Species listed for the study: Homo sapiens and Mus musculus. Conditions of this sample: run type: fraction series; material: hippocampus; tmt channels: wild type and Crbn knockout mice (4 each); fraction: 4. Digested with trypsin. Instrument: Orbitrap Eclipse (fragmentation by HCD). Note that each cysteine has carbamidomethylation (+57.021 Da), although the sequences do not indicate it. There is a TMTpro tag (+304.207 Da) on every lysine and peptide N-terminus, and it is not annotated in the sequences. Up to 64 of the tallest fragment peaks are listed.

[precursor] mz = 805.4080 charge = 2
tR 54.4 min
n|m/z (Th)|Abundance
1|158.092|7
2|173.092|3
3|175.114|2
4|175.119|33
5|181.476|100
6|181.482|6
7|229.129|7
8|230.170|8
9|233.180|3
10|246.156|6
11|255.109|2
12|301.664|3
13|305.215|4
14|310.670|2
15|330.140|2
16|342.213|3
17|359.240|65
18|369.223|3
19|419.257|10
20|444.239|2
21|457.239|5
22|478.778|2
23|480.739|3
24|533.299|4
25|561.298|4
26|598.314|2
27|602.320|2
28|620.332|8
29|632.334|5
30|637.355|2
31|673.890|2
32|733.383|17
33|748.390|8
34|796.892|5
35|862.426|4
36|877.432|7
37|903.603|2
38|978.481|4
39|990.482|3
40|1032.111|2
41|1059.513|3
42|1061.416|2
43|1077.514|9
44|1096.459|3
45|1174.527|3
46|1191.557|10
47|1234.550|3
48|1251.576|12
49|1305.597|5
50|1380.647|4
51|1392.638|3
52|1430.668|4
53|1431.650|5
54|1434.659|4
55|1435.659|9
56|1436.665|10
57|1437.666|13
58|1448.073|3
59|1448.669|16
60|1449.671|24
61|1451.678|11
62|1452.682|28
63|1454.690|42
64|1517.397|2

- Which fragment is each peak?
  175.119: y(1) +R
246.156: y(2) +A
359.240: y(3) +I
561.298: y(5) +SD
632.334: y(6) +A
733.383: y(7) +T
862.426: y(8) +E
990.482: y(9) +Q
1077.514: y(10) +S
1191.557: y(11) +N
419.257: b(1) +N
533.299: b(2) +N
620.332: b(3) +S
748.390: b(4) +Q
877.432: b(5) +E
978.481: b(6) +T
1251.576: b(9) +ASD
158.092: y(1)-NH3
229.129: y(2)-NH3
342.213: y(3)-NH3
457.239: y(4)-NH3
1059.513: y(10)-H2O
1174.527: y(11)-NH3
602.320: b(3)-H2O
1234.550: b(9)-NH3
796.892: precursor-NH3(2+)
173.092: internal TA
330.140: internal NSQ
305.215: cleaved tag

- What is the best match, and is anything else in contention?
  {"NNSQETASDIAR": 0.99}

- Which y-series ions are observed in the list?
  y1, y2, y3, y5, y6, y7, y8, y9, y10 and y11.

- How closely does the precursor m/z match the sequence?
  The calculated m/z is 805.4087, so the error is -0.9 ppm.